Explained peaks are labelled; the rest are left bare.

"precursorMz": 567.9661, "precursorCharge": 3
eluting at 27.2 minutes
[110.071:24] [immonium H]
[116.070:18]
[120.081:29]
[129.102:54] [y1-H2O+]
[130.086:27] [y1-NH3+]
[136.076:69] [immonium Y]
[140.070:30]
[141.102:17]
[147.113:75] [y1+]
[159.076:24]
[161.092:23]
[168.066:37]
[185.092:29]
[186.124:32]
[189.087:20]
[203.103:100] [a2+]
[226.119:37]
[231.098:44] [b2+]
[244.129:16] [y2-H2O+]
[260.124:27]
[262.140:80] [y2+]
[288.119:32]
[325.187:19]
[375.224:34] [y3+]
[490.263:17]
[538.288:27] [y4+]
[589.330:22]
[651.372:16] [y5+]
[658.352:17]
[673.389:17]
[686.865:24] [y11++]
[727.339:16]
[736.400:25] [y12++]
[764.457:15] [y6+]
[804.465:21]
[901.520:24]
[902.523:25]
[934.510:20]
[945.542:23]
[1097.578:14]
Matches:
* TEVSNNH(cam)VLIYLDK, 65%
Measured neutral mass: 1700.876 Da

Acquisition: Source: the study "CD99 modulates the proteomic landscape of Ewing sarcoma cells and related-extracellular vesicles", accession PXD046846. Sample: Homo sapiens. The study asks how silencing of the surface molecule CD99 changes the proteome of Ewing sarcoma cells and their extracellular vesicles. Stable CD99-silenced (shRNA) and scrambled-control TC-71 cells were compared by label-free proteomics. This deposit holds the vesicle runs: two variants, each with two biological replicates injected twice. Recorded for this sample: strain: TC-71; material: extracellular vesicles from cell culture medium; health: Ewing sarcoma; medium: IMDM with 10% vesicle-depleted fetal bovine serum; time: 24 h conditioning; extract: RIPA lysate, tryptic digest. Proteins were subjected to digestion with trypsin. These spectra were measured on Q Exactive.